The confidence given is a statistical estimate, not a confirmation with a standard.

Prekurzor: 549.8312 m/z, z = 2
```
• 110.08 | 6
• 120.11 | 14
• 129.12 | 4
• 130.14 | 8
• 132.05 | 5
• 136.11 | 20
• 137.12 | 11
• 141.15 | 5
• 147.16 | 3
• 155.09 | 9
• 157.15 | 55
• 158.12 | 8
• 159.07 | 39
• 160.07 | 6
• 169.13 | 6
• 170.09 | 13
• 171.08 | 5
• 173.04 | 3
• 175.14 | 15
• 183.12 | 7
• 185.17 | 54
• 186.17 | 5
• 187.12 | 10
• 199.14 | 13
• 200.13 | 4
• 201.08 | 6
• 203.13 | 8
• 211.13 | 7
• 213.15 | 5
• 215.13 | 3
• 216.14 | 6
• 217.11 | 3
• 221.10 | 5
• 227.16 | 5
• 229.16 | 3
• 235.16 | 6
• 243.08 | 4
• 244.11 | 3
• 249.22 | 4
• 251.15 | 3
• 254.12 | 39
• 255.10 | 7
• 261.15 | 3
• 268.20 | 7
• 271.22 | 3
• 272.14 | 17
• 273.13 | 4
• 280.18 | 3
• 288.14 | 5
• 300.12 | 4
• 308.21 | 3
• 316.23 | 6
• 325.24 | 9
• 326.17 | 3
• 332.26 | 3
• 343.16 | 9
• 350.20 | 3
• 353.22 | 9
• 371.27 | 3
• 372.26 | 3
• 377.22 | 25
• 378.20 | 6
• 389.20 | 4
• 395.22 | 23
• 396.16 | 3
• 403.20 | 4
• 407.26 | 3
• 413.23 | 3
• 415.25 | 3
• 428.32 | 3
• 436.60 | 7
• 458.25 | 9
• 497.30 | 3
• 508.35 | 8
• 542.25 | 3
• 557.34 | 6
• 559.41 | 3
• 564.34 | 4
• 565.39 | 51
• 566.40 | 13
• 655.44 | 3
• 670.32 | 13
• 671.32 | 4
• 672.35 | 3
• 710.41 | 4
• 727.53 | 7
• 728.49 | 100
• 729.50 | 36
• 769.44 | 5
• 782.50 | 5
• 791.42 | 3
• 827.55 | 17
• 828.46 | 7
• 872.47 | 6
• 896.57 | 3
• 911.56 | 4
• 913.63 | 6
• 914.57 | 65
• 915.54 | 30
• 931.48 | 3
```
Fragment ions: 136.11 = imm Y | 157.15 = a2 | 185.17 = y1 or b2 | 254.12 = b3-H2O | 272.14 = b3 | 280.18 = y2-H2O | 353.22 = b4-H2O | 371.27 = b4 | 377.22 = y3-H2O | 395.22 = y3 | 396.16 = y3 M+1 | 458.25 = y8^2+ | 508.35 = y4 | 565.39 = y5 | 566.40 = y5 M+1 | 728.49 = y6 | 729.50 = y6 M+1 | 827.55 = y7 | 828.46 = y7 M+1 | 914.57 = y8 | 915.54 = y8 M+1
Sequence: ALSVYGLPIR(+10) [very high, 99%]
Monoisotopic mass: 1097.6472 Da
Precursor error: +0.5 ppm
Share of listed intensity explained: 56%
Organism: Homo sapiens
Neutral mass: 1097.648 Da
Order not fixed by the main ion series: A1-L2, P8-R10

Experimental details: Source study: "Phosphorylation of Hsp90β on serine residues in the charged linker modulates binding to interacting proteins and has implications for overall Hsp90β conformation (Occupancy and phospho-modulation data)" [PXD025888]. Species: Homo sapiens. Spectra from Orbitrap Fusion. Fragment tolerance: 0.5 m/z.